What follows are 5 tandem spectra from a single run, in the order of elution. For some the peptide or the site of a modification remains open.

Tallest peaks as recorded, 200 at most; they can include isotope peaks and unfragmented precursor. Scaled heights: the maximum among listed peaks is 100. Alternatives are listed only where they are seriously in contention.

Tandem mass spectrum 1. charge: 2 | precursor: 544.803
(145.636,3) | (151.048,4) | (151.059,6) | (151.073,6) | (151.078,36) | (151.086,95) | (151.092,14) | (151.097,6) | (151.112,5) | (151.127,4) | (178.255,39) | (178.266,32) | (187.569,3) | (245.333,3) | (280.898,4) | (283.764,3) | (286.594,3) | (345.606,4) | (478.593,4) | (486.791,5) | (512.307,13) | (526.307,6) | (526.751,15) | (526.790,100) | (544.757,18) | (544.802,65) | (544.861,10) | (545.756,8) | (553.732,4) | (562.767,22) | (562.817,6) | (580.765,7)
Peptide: no confident match

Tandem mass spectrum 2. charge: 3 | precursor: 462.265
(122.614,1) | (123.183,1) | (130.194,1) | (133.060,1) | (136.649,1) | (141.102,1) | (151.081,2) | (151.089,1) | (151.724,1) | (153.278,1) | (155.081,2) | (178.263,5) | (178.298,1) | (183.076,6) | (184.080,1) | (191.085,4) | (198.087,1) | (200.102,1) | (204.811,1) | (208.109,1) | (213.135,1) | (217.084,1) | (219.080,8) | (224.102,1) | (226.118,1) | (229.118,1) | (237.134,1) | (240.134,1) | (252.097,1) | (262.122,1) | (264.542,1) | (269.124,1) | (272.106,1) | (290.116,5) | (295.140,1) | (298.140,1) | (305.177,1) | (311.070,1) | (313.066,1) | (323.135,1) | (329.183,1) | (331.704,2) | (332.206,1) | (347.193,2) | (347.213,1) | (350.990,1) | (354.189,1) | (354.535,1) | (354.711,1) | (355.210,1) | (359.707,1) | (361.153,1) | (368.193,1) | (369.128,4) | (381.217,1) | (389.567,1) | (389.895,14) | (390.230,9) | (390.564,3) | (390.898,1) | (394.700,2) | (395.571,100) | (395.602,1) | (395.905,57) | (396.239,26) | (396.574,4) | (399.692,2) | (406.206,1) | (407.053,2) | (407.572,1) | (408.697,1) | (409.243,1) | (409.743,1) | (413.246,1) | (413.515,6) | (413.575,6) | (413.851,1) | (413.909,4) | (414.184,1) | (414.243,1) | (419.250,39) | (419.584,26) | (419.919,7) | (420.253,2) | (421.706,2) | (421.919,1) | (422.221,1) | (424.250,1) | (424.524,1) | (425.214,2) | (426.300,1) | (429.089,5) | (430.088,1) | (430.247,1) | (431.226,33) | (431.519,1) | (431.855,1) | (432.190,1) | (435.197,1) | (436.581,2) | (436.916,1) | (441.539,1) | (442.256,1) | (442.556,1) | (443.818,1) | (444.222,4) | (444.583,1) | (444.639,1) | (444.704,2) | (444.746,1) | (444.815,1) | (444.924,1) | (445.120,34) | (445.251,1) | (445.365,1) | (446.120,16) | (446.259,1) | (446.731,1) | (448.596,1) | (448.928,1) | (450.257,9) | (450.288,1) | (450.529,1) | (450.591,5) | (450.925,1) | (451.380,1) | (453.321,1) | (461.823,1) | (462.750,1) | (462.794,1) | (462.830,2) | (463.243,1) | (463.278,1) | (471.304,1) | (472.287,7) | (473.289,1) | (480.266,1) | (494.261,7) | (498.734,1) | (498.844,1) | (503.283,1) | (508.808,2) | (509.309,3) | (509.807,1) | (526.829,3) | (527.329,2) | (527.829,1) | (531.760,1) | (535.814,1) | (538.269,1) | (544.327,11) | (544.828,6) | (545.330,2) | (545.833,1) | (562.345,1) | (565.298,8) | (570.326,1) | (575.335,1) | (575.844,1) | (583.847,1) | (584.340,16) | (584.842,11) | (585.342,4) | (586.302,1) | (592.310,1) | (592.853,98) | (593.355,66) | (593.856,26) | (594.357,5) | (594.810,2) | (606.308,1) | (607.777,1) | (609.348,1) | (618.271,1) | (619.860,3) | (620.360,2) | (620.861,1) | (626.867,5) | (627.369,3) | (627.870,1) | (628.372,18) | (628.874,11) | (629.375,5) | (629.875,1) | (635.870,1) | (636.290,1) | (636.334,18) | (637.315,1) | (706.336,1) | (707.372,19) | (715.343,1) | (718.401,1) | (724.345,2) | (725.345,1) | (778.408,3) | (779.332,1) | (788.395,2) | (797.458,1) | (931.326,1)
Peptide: unknown
Seems to contain ions of: M[Oxidation]AAAAFAEK [z=2] - 219.080 b2 | 290.116 b3 | 347.193 y3 | 361.153 b4 | 432.190 b5 | 494.261 y4 | 565.298 y5 | 636.334 y6 | 707.372 y7 | 778.408 y8

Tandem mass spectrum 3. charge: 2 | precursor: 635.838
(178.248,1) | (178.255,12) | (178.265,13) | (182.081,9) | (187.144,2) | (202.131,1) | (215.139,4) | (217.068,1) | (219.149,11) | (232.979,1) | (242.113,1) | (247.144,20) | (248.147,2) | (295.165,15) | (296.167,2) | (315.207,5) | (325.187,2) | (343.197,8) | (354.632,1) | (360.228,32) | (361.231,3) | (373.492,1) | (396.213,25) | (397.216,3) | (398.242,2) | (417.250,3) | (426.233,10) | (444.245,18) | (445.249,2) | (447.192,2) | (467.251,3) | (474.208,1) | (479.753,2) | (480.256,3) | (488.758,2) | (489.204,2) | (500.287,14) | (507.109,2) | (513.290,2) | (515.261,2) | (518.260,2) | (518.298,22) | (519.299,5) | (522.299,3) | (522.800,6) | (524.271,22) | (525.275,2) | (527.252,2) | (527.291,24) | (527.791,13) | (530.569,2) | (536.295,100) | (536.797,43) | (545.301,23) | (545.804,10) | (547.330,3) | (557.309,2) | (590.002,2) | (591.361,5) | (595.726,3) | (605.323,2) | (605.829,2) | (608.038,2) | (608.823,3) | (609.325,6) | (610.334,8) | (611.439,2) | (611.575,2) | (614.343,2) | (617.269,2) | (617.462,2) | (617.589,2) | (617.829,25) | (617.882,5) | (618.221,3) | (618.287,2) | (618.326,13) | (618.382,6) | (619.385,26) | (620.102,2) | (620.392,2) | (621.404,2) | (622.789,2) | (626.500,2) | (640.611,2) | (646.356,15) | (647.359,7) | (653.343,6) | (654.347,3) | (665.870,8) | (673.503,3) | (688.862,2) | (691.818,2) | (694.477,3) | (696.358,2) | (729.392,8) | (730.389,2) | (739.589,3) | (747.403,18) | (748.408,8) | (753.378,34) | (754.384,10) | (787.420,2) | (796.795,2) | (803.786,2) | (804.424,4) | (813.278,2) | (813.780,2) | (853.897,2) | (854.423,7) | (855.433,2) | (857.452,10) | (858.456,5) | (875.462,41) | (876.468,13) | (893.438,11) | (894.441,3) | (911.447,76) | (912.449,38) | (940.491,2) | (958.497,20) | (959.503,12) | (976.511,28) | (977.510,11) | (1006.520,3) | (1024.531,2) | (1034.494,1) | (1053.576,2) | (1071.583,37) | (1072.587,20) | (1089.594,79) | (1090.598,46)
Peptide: VFIGTGATGATLY
P(correct): 99%
Close rivals: nothing close
Formula: C59H91N13O18; Intensity explained: 61%; Protein: Cytochrome c oxidase subunit NDUFA4 (NDUFA4, O00483); Order not shown by the fragments: V1-F2
Annotated peaks: 182.081 y1 | 187.144 int(TL-CO) | 215.139 int(TL) | 219.149 a2 | 247.144 b2 | 248.147 b2 iso1 | 295.165 y2 | 296.167 y2 iso1 | 343.197 int(GATL) | 360.228 b3 | 361.231 b3 iso1 | 396.213 y3 | 397.216 y3 iso1 | 417.250 b4 | 467.251 y4 | 500.287 b5-H2O | 518.298 b5 | 519.299 b5 iso1 | 524.271 y5 | 525.275 y5 iso1 | 557.309 b6-H2O | 646.356 b7 | 647.359 b7 iso1 | 696.358 y7 | 729.392 b8-H2O | 730.389 b8-H2O iso1 | 747.403 b8 | 748.408 b8 iso1 | 753.378 y8 | 754.384 y8 iso1 | 804.424 b9 | 854.423 y9 | 855.433 y9 iso1 | 857.452 b10-H2O | 858.456 b10-H2O iso1 | 875.462 b10 | 876.468 b10 iso1 | 893.438 y10-H2O | 894.441 y10-H2O iso1 | 911.447 y10 | 912.449 y10 iso1 | 958.497 b11-H2O | 959.503 b11-H2O iso1 | 976.511 b11 | 977.510 b11 iso1 | 1006.520 y11-H2O | 1024.531 y11 | 1071.583 b12-H2O | 1072.587 b12-H2O iso1 | 1089.594 b12 | 1090.598 b12 iso1

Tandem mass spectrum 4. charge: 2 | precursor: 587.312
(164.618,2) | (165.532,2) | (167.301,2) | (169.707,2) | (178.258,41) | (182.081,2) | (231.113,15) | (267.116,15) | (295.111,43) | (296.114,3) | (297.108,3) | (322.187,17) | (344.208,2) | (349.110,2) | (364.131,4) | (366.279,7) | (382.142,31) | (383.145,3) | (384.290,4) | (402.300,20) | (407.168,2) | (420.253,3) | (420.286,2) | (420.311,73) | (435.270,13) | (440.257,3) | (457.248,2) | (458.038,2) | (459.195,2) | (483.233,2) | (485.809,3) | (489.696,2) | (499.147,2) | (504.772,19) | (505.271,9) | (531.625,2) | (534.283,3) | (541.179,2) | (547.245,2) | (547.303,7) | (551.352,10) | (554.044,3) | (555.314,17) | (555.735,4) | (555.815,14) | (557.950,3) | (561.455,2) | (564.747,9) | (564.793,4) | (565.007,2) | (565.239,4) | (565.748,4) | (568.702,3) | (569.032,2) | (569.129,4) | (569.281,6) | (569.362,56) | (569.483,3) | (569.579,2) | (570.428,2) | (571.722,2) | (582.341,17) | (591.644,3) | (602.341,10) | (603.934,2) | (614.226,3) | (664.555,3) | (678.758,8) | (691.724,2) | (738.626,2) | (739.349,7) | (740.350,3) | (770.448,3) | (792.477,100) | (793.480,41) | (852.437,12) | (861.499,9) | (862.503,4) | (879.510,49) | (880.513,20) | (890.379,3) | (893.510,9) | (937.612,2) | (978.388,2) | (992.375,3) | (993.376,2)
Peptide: YMSMLLFRL
P(correct): 50%
Close rivals: nothing close
Annotated peaks: 267.116 a2 | 295.111 b2 | 296.114 b2 iso1 | 364.131 b3-H2O | 382.142 b3 | 383.145 b3 iso1 | 435.270 y3 | 440.257 y7++ | 739.349 b6 | 740.350 b6 iso1 | 792.477 y6 | 793.480 y6 iso1 | 861.499 y7-H2O | 862.503 y7-H2O iso1 | 879.510 y7 | 880.513 y7 iso1

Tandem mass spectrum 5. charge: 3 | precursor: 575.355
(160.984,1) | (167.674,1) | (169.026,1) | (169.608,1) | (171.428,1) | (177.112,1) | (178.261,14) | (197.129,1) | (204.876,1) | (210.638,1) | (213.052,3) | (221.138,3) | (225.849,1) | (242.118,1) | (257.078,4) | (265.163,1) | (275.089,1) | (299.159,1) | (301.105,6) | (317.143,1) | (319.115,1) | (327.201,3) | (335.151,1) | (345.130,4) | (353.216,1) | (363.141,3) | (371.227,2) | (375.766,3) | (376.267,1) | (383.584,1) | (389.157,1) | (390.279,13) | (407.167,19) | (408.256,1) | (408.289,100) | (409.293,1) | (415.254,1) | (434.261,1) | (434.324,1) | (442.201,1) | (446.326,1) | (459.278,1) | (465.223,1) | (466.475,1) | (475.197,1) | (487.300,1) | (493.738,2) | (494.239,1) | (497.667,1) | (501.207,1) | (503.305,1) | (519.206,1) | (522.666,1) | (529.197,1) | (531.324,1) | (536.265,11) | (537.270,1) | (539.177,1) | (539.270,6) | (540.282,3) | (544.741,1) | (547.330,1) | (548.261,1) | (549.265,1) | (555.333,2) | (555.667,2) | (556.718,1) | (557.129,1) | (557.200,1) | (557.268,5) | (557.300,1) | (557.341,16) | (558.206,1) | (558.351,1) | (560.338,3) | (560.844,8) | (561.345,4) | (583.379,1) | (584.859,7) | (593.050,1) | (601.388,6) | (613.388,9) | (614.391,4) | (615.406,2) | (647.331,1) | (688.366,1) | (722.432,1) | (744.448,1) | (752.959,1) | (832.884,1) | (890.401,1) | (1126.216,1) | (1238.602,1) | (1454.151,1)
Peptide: no peptide assigned

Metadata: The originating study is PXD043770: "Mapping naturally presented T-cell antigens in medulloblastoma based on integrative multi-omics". This sample is of Homo sapiens origin. Recorded for this sample: material: brain tumor tissue; clinical group: medulloblastoma; extract: HLA class I immunoprecipitation (W6/32). No enzymatic digestion preceded the measurement of these peptides. Acquired on Orbitrap Fusion Lumos with CID.